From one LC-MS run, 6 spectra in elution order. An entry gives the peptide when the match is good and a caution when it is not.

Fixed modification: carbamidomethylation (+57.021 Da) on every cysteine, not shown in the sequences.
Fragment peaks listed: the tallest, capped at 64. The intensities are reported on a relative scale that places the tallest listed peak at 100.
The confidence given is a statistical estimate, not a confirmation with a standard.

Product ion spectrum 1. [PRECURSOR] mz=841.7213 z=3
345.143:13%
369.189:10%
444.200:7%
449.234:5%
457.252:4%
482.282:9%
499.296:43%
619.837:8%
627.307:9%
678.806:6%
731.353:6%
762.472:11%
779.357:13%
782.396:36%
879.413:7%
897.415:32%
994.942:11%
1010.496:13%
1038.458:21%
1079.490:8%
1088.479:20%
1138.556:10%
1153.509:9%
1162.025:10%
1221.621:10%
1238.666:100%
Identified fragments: 482.282 -> y4; 782.396 -> y7 +GQD; 897.415 -> y8 +D; 1010.496 -> y9 +L; 1138.556 -> y10 +Q; 779.357 -> y14++; 1088.479 -> y20++; 1162.025 -> y21++ +F; 449.234 -> b4; 1079.490 -> y20-H2O++; 1153.509 -> y21-NH3++
Sequence: VTFTSTEEASNAM(+15.99)QLDGQDLHGR
How sure: 0.90
Monoisotopic mass: 2522.1343 Da
Error: +3.1 ppm
Stretches of unproven order: V1-T2, S5-A9, S10-M13, G17-D19, L20-R23

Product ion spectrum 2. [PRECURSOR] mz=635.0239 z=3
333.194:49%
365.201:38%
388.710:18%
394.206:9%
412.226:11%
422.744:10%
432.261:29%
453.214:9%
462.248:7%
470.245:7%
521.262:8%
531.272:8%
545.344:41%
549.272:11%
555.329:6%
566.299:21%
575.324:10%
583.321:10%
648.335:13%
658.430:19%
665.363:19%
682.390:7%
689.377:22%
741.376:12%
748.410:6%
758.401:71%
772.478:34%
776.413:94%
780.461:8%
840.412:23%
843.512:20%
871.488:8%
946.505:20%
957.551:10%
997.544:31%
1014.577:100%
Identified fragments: 333.194 -> y2 +WK; 432.261 -> y3 +V; 545.344 -> y4 +L; 658.430 -> y5 +I; 772.478 -> y6 +N; 843.512 -> y7 +A; 957.551 -> y8 +N; 1014.577 -> y9 +G; 462.248 -> b4; 575.324 -> b5 +L; 689.377 -> b6 +N; 776.413 -> b7 +S; 388.710 -> b7++; 946.505 -> b9 +IG; 566.299 -> b11++ +NA; 997.544 -> y9-NH3; 758.401 -> b7-H2O; 871.488 -> b8-H2O; 748.410 -> a7
Sequence: INHPLNSIGNANILVWK
How sure: 0.99
Monoisotopic mass: 1902.0476 Da
Error: +1.2 ppm
Stretches of unproven order: I1-P4, W16-K17

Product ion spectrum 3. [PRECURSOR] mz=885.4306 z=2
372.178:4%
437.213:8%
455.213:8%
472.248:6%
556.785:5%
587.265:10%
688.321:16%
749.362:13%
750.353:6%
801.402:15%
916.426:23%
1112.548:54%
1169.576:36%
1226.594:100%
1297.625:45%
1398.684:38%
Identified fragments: 472.248 -> y4; 587.265 -> y5 +D; 688.321 -> y6 +T; 801.402 -> y7 +L; 916.426 -> y8 +D; 1112.548 -> y10 +PV; 556.785 -> y10++; 1169.576 -> y11 +G; 1226.594 -> y12 +G; 1297.625 -> y13 +A; 1398.684 -> y14 +T; 372.178 -> b3 +ELE; 455.213 -> b4-H2O
Sequence: ELETAGGPVDLTDD(-18.01)LDK
How sure: 0.35
Next best: ELETAGGPVDLTDDLD(-18.01)K (0.35); ELETAGGPVDLTD(-18.01)DLDK (0.15)

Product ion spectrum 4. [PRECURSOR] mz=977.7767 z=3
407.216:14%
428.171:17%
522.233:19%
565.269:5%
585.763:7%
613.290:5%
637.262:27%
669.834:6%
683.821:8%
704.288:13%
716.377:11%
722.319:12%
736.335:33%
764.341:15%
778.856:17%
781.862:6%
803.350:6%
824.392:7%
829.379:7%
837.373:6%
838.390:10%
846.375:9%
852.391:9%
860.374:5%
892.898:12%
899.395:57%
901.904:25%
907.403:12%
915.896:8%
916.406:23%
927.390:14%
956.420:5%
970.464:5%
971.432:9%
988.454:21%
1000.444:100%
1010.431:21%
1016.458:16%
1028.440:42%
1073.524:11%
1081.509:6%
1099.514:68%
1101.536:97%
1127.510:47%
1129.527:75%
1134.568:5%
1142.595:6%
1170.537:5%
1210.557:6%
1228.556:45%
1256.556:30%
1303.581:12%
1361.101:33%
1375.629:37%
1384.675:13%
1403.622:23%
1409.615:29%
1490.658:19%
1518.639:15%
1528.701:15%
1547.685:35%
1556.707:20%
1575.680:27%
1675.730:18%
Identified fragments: 522.233 -> y4; 637.262 -> y5 +D; 736.335 -> y6 +V; 899.395 -> y7 +Y; 1000.444 -> y8 +T; 1099.514 -> y9 +V; 1228.556 -> y10 +E; 1375.629 -> y11 +F; 1490.658 -> y12 +D; 1547.685 -> y13 +G; 901.904 -> y16++ +PGT; 1303.581 -> y23++; 1361.101 -> y24++ +D; 1409.615 -> y25++ +P; 716.377 -> b6; 407.216 -> b7++ +P; 1129.527 -> b10 +S(+27.99)SN; 565.269 -> b10++; 1384.675 -> b13 +PGT; 1556.707 -> b15 +GD; 778.856 -> b15++; 852.391 -> b16++ +F; 1081.509 -> y9-H2O; 1210.557 -> y10-H2O; 892.898 -> y16-H2O++; 683.821 -> b13-H2O++; 1101.536 -> a10; 1528.701 -> a15
Sequence: LPDSFRPS(+27.99)SNPGTGDFEVTYVDDTMR
How sure: 0.40
Next best: LPDSFRPSS(+27.99)NPGTGDFEVTYVDDTMR (0.40); something unlisted (0.20)

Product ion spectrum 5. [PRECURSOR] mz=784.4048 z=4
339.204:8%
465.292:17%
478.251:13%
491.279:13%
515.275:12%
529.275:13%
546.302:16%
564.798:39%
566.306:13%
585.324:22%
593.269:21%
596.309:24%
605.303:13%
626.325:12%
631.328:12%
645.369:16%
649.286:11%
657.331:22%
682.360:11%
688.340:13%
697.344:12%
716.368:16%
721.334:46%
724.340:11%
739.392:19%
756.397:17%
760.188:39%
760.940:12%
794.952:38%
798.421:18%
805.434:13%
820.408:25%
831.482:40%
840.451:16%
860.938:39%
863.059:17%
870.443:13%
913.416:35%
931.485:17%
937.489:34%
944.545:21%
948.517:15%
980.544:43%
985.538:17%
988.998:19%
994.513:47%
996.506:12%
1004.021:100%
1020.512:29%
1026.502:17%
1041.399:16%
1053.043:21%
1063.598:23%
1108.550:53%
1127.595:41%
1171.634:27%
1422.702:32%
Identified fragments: 478.251 -> y4; 593.269 -> y5 +D; 721.334 -> y6 +Q; 820.408 -> y7 +V; 1127.595 -> y10 +PPL; 1020.512 -> y18++; 585.324 -> b5; 491.279 -> b8++ +PLW; 631.328 -> b16+++; 1004.021 -> b17++ +D; 529.275 -> y5-CH4SO; 657.331 -> y6-CH4SO; 1063.598 -> y10-CH4SO; 339.204 -> b3-H2O; 682.360 -> b12-H2O++; 937.489 -> b16-H2O++
Sequence: IDKIDPLWLDTAARPWDPPLVQDGM(+15.99)VR as its M+1 isotope
How sure: 0.90
Monoisotopic mass: 3132.6066 Da
Stretches of unproven order: I1-D5, P6-W8, D10-W16, P18-L20, G24-R27

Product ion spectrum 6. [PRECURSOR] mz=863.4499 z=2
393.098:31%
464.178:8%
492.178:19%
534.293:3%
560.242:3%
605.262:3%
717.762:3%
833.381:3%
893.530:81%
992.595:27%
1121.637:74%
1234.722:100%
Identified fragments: 893.530 -> y7; 992.595 -> y8 +V; 1121.637 -> y9 +E; 1234.722 -> y10 +I; 492.178 -> b4; 605.262 -> b5 +I; 833.381 -> b7 +EV
Sequence: DM(+31.99)NVIEVPTFLFIR
How sure: 0.40
Next best: something unlisted (0.60)

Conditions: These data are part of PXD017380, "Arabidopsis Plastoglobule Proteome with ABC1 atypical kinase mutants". Origin (species): Arabidopsis thaliana. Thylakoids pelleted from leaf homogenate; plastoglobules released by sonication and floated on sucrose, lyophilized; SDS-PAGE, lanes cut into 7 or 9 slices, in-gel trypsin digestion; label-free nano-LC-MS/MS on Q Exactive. Recorded for this sample: strain: Col-0; time: 2.5 weeks growth; medium: soil, 16 hour photoperiod. The enzyme used for digestion was trypsin. Data acquired on Q Exactive.